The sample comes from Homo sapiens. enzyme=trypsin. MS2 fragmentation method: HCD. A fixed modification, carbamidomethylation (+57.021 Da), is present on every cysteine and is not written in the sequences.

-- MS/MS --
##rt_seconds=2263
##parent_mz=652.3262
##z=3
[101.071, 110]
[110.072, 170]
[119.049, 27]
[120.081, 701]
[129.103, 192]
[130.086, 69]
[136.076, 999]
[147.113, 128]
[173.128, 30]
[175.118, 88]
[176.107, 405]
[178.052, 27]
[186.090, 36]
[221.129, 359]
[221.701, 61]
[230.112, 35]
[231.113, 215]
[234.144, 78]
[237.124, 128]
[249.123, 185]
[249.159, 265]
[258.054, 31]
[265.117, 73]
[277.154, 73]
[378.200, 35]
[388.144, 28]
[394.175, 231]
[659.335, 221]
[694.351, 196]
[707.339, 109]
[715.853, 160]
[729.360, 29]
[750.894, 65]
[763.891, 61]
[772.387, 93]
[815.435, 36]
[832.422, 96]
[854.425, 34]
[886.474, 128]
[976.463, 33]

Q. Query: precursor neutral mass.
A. That works out to 1953.957 Da: (m/z − 1.00728) × 3.

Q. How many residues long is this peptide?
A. 18 residues in total.

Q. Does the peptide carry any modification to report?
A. Yep: deamidation on Q7.

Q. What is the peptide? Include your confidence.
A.
1) FTYLGSQ[+0.9840]DRARPPSGSSK: 0.98

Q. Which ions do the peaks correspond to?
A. y1 147.113, y2 234.144, y4 378.200, y7 659.335, y8 815.435, y9 886.474, y14^2 715.853, y15^2 772.387, b2 249.123, y1-18 129.103, y1-17 130.086, y14-17^2 707.339, b2-18 231.113, b3-18 394.175, a2 221.129, internal-TY-28 237.124, internal-YL-28 249.159, internal-TY 265.117, internal-YL 277.154, F immonium 120.081, Y immonium 136.076